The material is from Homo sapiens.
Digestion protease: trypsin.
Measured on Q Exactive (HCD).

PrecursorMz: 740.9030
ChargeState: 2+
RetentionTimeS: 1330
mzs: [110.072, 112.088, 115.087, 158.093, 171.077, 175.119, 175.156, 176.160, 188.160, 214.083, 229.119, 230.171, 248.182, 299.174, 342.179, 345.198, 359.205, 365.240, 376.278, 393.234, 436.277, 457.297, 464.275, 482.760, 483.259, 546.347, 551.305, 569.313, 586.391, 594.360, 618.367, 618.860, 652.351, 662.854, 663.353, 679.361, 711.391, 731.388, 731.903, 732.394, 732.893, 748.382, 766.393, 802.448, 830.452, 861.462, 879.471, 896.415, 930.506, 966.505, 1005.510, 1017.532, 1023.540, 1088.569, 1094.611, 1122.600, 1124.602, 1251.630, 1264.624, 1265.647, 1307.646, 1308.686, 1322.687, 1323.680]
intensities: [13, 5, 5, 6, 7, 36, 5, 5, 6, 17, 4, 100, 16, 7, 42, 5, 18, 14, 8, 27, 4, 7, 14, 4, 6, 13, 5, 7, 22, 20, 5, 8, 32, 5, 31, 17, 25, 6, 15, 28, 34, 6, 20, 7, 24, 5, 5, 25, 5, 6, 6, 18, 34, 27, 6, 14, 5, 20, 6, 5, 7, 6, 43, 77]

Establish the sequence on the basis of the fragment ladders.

Precursor (2+) at m/z 740.9030: neutral mass 1479.791 Da.

Series: y; read from: C-terminus; start: water plus a proton (19.018):
y1 175.119: +156.101 = R
y3 359.205: +184.086 = a gap consistent with P + S
y? 802.448: +443.243 = an open gap
y? 930.506: +128.058 = Q
y? 1017.532: +87.026 = S
y? 1088.569: +71.037 = A
From the last y ion to the whole peptide (MH+): 392.23 = Y with the terminal +229.16

b series, N-terminal residue first, counted from a proton (1.007):
b1 393.234: +392.227 = Y with the terminal +229.16
b2 464.275: +71.041 = A
b3 551.305: +87.030 = S
b4 679.361: +128.056 = Q
b5 766.393: +87.032 = S
b6 879.471: +113.078 = L/I
b7 966.505: +87.034 = S
b8 1023.540: +57.035 = G
b9 1122.600: +99.060 = V
Delta (MH+ - H2O - last b): 340.19 = an open gap

From these steps alone: [TMT6plex]-YASQSLSGV[184.086]R. Any L could be I.

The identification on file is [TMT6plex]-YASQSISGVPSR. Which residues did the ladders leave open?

Gap 184.086 -> PS (184.085)
Calculated mass 1479.788 Da; observed 1479.791 Da.

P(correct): 0.99
Peak annotations: 112.088: Imm-R-17; 158.093: y1-17; 175.119: y1; 230.171: whole tag; 342.179: y3-17; 359.205: y3; 365.240: a1; 393.234: b1; 436.277: a2; 464.275: b2; 551.305: b3; 679.361: b4; 731.903: precursor-18^2+; 732.394: precursor-17^2+; 732.893: precursor-17^2+ 13C; 748.382: b5-18; 766.393: b5; 802.448: y8; 861.462: b6-18; 879.471: b6; 930.506: y9; 966.505: b7; 1005.510: b8-18; 1017.532: y10; 1023.540: b8; 1088.569: y11; 1094.611: a9; 1122.600: b9